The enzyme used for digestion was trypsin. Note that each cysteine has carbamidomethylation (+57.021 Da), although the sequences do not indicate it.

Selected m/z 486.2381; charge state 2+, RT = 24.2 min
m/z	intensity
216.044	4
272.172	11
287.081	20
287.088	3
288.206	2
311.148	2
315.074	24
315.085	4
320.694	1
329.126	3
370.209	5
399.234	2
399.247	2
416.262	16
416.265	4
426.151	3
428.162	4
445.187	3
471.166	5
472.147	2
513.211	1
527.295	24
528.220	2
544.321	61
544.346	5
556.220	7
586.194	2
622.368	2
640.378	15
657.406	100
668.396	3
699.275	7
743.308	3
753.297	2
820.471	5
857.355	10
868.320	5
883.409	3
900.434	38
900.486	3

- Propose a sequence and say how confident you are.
  AY[Phospho]LQQLR (99%)

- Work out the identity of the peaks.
  657.406	y5
544.321	y4
900.434	y6
315.074	b2
527.295	y4-17
287.081	a2
416.262	y3
640.378	y5-17
556.220	b4
370.209	internal LQQ
428.162	b3
216.044	Imm-Y(ph)
883.409	y6-17
288.206	y2
399.234	y3-17
528.220	a4
320.694	y5-17^2